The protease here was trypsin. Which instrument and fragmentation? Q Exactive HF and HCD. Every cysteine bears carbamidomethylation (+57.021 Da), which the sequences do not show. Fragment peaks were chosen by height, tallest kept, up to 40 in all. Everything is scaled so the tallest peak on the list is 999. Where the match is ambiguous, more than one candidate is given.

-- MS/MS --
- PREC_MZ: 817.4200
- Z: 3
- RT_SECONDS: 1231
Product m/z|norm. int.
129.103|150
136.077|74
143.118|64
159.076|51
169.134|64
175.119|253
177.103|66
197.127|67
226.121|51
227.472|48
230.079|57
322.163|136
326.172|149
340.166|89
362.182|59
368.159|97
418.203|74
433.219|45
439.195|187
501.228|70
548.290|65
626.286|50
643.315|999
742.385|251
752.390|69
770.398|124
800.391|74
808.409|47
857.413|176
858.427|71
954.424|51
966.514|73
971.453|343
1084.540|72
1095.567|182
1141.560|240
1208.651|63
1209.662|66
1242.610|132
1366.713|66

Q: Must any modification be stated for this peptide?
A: None to report.

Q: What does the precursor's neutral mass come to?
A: (m/z − 1.00728) × 3 = 2449.238 Da.

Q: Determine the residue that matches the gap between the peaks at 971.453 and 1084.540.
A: The step is 113.087; leucine or isoleucine (L/I) has residue mass 113.084 and matches it.

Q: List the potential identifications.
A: VKEAGPSTPVEITGLNDVPQAGDR (very strong)

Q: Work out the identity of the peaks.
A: 159.076 [internal-TG], 169.134 [internal-PV-CO], 175.119 [y1], 197.127 [internal-PV], 230.079 [internal-ND], 322.163 [y6(2+)], 326.172 [b7-H2O(2+)], 418.203 [y4], 548.290 [b11(2+)], 626.286 [y6-NH3], 643.315 [y6], 742.385 [y7], 752.390 [b8-H2O], 770.398 [b8], 857.413 [y8], 954.424 [y9-NH3], 966.514 [b10], 971.453 [y9], 1084.540 [y10], 1095.567 [b11], 1141.560 [y11], 1208.651 [b12], 1209.662 [b12 13C], 1242.610 [y12], 1366.713 [b14]